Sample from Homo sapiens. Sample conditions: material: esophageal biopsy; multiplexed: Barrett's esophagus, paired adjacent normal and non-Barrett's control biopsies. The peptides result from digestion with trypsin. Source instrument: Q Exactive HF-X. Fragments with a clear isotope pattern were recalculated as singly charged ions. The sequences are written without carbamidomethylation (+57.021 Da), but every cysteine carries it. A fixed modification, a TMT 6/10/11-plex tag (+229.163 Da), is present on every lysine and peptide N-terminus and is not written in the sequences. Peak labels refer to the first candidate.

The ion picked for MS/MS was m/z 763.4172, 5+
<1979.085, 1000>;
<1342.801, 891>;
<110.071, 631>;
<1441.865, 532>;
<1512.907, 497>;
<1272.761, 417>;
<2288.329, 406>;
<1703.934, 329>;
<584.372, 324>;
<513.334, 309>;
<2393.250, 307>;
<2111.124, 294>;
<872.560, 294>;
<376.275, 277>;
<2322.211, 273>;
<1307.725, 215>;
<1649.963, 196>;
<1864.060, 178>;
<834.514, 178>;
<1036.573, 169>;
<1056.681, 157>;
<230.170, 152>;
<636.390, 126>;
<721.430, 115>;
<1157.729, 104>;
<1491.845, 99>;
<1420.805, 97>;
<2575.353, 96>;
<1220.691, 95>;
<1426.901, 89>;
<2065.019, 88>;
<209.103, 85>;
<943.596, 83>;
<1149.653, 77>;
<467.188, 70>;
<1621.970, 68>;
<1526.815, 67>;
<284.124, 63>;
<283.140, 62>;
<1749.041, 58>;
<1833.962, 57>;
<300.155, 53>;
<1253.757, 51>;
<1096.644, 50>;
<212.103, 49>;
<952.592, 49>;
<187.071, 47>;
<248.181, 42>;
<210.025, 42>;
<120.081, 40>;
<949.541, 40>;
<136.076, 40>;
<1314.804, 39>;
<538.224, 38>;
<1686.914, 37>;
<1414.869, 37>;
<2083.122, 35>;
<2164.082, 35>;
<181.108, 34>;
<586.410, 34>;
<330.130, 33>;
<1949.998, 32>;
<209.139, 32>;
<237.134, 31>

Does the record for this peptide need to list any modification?
Yes. Modification(s): deamidation on N18.

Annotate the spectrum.
376.28 y1, 513.33 y2, 584.37 y3, 721.43 y4, 834.51 y5, 949.54 y6, 1036.57 y7, 1149.65 y8, 1220.69 y9, 1307.73 y10, 1420.81 y11, 1491.85 y12, 1703.93 y14, 1950.00 y16, 2065.02 y17, 2164.08 y18, 872.56 b4, 943.60 b5, 1056.68 b6, 1157.73 b7, 636.39 b8++, 1342.80 b9, 1441.87 b10, 1512.91 b11, 1649.96 b12, 1749.04 b13, 1864.06 b14, 1979.09 b15, 2322.21 b18, 2393.25 b19, 1253.76 b8-H2O, 2575.35 b21-H2O, 1314.80 a9, 1621.97 a12, 181.11 internal-AH-CO, 187.07 internal-AD, 209.10 internal-AH, 209.14 internal-HV-CO, 237.13 internal-HV, 284.12 internal-PN[+0.9840]A, 300.16 internal-DAL, 330.13 internal-VDD, 467.19 internal-HVDD, 110.07 imm(H), 230.17 tag ion

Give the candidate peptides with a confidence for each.
KVADALTNAVAHVDDMPN[+0.9840]ALSALSDLHAHK (very strong, 98%)

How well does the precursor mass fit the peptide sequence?
The theoretical m/z is 763.4173, which gives an error of -0.1 ppm.

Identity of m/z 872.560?
m/z 872.560: b4, the first 4 residues (KVAD), charge 1+.

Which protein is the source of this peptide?
Hemoglobin subunit alpha (HBA1, P69905), residues 62 to 91.